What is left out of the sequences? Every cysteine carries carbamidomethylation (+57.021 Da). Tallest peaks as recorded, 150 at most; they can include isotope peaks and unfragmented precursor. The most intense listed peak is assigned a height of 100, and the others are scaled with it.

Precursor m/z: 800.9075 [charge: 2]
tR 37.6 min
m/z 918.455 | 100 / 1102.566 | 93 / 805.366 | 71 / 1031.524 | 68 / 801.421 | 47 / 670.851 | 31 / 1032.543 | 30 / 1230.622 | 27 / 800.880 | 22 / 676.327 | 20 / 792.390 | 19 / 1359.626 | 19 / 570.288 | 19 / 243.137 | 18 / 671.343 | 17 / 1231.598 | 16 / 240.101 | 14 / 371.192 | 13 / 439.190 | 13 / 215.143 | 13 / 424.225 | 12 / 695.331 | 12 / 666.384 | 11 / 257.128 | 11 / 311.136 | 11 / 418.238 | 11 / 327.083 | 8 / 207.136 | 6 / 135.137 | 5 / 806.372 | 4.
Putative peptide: LEQQALLEEEAEAK, probability 99%
Chemical formula: C68H113N17O27
Mass error: +0.8 ppm
Explained intensity: 69%
Bond coverage: 8 of 13
Protein match: Eukaryotic translation initiation factor 3 subunit J (eIF3j, Q7K550)
Position in protein: 70-83
Organism: Drosophila melanogaster
Precursor neutral mass: 1599.800 Da
Order not fixed by the main ion series: L1-E2, A11-K14
Ions assigned:
m/z 418.24: y4
m/z 676.33: y6
m/z 805.37: y7
m/z 918.46: y8
m/z 1031.52: y9
m/z 1102.57: y10
m/z 1230.62: y11
m/z 243.14: b2
m/z 371.19: b3
m/z 570.29: b5
m/z 670.85: y12-H2O++
m/z 671.34: y12-NH3++
m/z 215.14: a2
m/z 792.39: precursor-NH3++
m/z 806.37: y7 iso1

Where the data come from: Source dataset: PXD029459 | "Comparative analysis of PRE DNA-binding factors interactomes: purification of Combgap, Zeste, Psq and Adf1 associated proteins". Taxon: Drosophila melanogaster. Sample details: strain: S2 cells; material: nuclear extract; extract: immunoprecipitation eluate. The protease used was trypsin. Recorded on Orbitrap Fusion Lumos.